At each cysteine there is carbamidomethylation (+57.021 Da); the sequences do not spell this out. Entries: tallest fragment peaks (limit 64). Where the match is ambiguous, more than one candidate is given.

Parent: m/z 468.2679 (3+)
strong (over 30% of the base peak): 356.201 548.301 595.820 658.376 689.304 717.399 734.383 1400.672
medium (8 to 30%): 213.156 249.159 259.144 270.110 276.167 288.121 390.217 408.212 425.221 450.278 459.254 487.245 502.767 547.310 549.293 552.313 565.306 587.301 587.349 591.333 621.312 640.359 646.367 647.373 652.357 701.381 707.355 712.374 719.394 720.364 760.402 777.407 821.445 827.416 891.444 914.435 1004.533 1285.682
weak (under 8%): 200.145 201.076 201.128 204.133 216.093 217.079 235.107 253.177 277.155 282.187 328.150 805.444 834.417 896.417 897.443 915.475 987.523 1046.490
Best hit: VLSVLNHHLNTR 0.99
PTMs: none
Formula: C61H103N21O17
Theoretical neutral mass: 1401.7841 Da
Precursor error: -1.6 ppm
Bond coverage: 8 of 11
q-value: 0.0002
Observed mass: 1401.782 Da
Residues whose order the peaks leave open: H8-N10, T11-R12
Matched peaks:
  213.156 b2
  259.144 y2-NH3
  276.167 y2
  502.767 y8^2
  552.313 y9^2
  587.301 y10-NH3^2
  595.820 y10^2
  640.359 y5
  652.357 y11^2
  777.407 y6
  891.444 y7
  987.523 y8-NH3
  1004.533 y8
  1285.682 y11-H2O

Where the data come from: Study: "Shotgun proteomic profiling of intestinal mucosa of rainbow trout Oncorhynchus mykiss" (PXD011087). Material from Oncorhynchus mykiss was analysed. Sample details: material: posterior intestinal mucosa; treatment: mock exposure (sterile tryptic soya broth); time: 3 days post exposure; extract: FASP tryptic digest. Proteins were cut into peptides with trypsin. MS instrument: TripleTOF 5600.